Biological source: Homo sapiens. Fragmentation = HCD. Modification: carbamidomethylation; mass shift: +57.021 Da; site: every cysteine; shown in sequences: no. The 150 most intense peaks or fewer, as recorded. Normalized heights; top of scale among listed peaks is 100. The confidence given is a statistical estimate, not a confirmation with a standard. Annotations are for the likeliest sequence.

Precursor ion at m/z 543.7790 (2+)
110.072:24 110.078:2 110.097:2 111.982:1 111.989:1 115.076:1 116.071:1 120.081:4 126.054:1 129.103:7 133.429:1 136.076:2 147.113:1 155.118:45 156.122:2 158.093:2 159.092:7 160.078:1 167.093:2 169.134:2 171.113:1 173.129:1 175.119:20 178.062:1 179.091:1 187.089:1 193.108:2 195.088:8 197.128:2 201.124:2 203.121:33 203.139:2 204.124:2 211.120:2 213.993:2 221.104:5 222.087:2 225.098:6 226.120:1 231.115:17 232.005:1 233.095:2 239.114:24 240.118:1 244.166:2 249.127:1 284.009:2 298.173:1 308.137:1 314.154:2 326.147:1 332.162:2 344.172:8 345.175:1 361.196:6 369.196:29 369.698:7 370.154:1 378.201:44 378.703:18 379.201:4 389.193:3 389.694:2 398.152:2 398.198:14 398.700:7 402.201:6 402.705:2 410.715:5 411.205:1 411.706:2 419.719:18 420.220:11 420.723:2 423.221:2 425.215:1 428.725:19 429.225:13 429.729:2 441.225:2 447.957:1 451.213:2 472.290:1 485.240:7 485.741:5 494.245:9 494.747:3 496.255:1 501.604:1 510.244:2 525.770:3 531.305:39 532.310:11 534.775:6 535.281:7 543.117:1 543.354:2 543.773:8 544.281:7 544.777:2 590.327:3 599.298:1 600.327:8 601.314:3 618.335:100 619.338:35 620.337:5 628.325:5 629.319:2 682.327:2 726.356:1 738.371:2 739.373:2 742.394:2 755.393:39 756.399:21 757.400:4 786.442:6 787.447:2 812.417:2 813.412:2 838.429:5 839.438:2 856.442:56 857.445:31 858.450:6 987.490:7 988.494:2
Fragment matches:
175.119 y1 +R
361.196 y2 +W
531.305 y4 +GL
618.335 y5 +S
755.393 y6 +H
378.201 y6++
856.442 y7 +T
428.725 y7++
987.490 y8 +M
494.245 y8++
231.115 b2 +VM
332.162 b3 +T
726.356 b7
158.093 y1-NH3
344.172 y2-NH3
600.327 y5-H2O
601.314 y5-NH3
738.371 y6-NH3
369.196 y6-H2O++
838.429 y7-H2O
419.719 y7-H2O++
485.240 y8-H2O++
314.154 b3-H2O
451.213 b4-H2O
203.121 a2
534.775 precursor-H2O++
171.113 internal GL
211.120 internal TH-CO
221.104 internal TH-H2O
225.098 internal HS
233.095 internal MT
239.114 internal TH
308.137 internal THS-H2O
326.147 internal THS
370.154 internal MTH
110.072 imm H
159.092 imm W
204.124 a2 iso1
240.118 internal TH iso1
345.175 y2-NH3 iso1
369.698 y6-H2O++ iso1
378.703 y6++ iso1
379.201 y6++ iso2
420.220 y7-H2O++ iso1
420.723 y7-H2O++ iso2
429.225 y7++ iso1
429.729 y7++ iso2
485.741 y8-H2O++ iso1
494.747 y8++ iso1
532.310 y4 iso1
535.281 precursor-H2O++ iso1
619.338 y5 iso1
620.337 y5 iso2
739.373 y6-NH3 iso1
756.399 y6 iso1
757.400 y6 iso2
839.438 y7-H2O iso1
857.445 y7 iso1
858.450 y7 iso2
988.494 y8 iso1
Top hit: VMTHSGLWR
Confidence: very high
Formula: C48H75N15O12S
Theoretical neutral mass: 1085.5440 Da
Intensity explained: 78%
Backbone bonds with an ion: 7 of 8
Observed mass: 1085.543 Da
Order taken from the database: G6-L7